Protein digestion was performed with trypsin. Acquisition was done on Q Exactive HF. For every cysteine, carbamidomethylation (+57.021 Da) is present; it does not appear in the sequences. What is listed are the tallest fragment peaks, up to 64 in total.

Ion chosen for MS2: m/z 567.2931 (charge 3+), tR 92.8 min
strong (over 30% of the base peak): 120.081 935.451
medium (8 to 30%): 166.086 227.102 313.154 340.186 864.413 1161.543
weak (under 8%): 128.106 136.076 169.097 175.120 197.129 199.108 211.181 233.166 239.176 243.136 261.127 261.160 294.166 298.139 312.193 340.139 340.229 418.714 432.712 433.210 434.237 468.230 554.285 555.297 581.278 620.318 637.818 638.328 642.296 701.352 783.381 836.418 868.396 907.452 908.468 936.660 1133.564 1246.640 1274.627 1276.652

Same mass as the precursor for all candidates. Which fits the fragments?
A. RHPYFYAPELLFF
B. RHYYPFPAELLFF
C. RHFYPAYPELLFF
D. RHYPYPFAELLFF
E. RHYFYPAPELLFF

A
Matched fragment ions of the b and y series: 13 for A, 9 for B, 10 for C, 8 for D and 11 for E.

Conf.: 99%
Annotation: 166.086 -> y1+, 313.154 -> y2+, 294.166 -> b2+, 554.285 -> b4+, 701.352 -> b5+, 864.413 -> b6+, 432.712 -> b6++, 935.451 -> b7+, 468.230 -> b7++, 1161.543 -> b9+, 581.278 -> b9++, 1274.627 -> b10+, 637.818 -> b10++, 836.418 -> a6+, 907.452 -> a7+, 1246.640 -> a10+, 169.097 -> int(AP), 199.108 -> int(PE-CO), 227.102 -> int(PE), 233.166 -> int(LF-CO), 243.136 -> int(EL), 261.160 -> int(LF), 298.139 -> int(APE), 340.186 -> int(PEL), 120.081 -> imm(F), 136.076 -> imm(Y)